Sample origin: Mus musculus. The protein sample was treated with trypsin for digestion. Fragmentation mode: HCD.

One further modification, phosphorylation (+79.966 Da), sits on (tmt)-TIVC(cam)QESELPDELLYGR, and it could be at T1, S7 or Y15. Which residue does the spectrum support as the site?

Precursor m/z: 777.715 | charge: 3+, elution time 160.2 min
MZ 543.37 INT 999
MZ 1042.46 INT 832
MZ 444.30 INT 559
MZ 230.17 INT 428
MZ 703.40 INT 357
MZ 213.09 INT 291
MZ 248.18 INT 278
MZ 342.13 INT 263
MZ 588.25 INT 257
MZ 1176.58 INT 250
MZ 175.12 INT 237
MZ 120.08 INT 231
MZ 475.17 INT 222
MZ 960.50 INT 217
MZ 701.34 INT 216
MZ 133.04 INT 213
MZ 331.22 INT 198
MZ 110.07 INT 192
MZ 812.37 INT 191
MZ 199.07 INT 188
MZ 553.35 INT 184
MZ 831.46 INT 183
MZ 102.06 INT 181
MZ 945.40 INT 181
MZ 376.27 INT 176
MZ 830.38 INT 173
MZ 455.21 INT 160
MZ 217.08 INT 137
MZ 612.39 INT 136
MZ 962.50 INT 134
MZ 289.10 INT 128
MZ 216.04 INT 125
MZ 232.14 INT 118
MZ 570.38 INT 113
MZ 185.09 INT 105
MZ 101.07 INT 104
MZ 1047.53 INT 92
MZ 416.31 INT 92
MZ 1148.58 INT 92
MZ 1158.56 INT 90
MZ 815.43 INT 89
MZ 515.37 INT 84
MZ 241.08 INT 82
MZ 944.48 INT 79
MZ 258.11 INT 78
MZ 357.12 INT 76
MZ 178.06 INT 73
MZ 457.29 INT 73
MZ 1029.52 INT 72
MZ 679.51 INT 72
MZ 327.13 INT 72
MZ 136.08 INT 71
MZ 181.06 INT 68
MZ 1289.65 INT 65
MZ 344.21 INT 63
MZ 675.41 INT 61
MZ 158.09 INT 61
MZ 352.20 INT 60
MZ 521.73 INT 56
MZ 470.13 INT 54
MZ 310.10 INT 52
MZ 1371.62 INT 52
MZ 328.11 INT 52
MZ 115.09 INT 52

y4+ at 588.25, y8+ at 1042.46 and b8+ at 1176.58 can be explained by Y15 but not by S7. b2+ at 444.30, b3+ at 543.37 and y8+ at 1042.46 can be explained by Y15 but not by T1. The residue carrying it is Y15: (tmt)-TIVC(cam)QESELPDELLY(ph)GR.

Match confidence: very high, 99%
Assignments: 175.12 [y1+]; 232.14 [y2+]; 475.17 [y3+]; 588.25 [y4+]; 701.34 [y5+]; 830.38 [y6+]; 945.40 [y7+]; 1042.46 [y8+]; 521.73 [y8++]; 1371.62 [y11+]; 331.22 [b1+]; 444.30 [b2+]; 543.37 [b3+]; 703.40 [b4+]; 831.46 [b5+]; 960.50 [b6+]; 1047.53 [b7+]; 1176.58 [b8+]; 1289.65 [b9+]; 158.09 [y1-NH3+]; 812.37 [y6-H2O+]; 1029.52 [b7-H2O+]; 1158.56 [b8-H2O+]; 416.31 [a2+]; 515.37 [a3+]; 675.41 [a4+]; 1148.58 [a8+]; 185.09 [PD-CO internal]; 199.07 [ES-H2O internal]; 213.09 [PD internal]; 217.08 [ES internal]; 258.11 [QE internal]; 289.10 [C(cam)Q internal]; 342.13 [PDE internal]; 357.12 [LY(ph) internal]; 455.21 [ELPD internal]; 101.07 [imm(Q)]; 102.06 [imm(E)]; 133.04 [imm(C(cam))]; 136.08 [imm(Y)]; 216.04 [imm(Y(ph))]; 230.17 [intact tag]